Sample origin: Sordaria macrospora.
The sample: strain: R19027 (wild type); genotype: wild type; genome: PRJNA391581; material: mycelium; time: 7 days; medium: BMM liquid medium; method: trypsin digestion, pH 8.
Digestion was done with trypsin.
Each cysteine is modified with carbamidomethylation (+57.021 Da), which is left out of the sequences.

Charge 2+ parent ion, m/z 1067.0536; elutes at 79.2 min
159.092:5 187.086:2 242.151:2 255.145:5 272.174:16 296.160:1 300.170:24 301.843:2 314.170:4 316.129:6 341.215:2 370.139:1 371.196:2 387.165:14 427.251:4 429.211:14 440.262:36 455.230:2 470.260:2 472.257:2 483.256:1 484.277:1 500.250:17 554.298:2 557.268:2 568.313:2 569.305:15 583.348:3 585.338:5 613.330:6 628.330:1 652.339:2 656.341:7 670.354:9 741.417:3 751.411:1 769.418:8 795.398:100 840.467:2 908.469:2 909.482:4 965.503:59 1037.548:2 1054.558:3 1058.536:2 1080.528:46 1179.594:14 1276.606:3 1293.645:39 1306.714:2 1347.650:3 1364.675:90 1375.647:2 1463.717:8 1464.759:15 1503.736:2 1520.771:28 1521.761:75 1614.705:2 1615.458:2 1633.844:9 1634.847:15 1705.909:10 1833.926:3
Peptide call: LWEALGVANVDGLPEEPAPR - 99%
PTMs: none
Calculated monoisotopic mass: 2132.0902 Da
Mass error: +1.1 ppm
Matched intensity: 79%
Bonds covered: 15 of 19
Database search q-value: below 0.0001
Protein match: Sulfite reductase [NADPH] subunit beta (SMACR_07163, A0A8S8ZTY8)
Location: 948-967
Neutral mass: 2132.093 Da
Interpreted peaks:
- 159.09: immonium W
- 242.15: internal ALG
- 255.15: y2-NH3
- 272.17: y2
- 296.16: internal EAL-H2O
- 300.17: b2
- 314.17: internal EAL
- 316.13: internal WE
- 341.22: internal ALGV
- 387.17: internal WEA
- 429.21: b3
- 440.26: y4
- 472.26: a4
- 500.25: b4
- 569.31: y5
- 585.34: a5
- 613.33: b5
- 652.34: b6-H2O
- 670.35: b6
- 751.41: b7-H2O
- 769.42: b7
- 795.40: y7
- 840.47: b8
- 908.47: y8
- 965.50: y9
- 1058.54: parent-NH3^2
- 1080.53: y10
- 1179.59: y11
- 1276.61: y12-NH3
- 1293.65: y12
- 1347.65: y13-NH3
- 1364.68: y13
- 1503.74: y15-NH3
- 1520.77: y15
- 1633.84: y16
- 1634.85: y16 isotope
- 1833.93: y18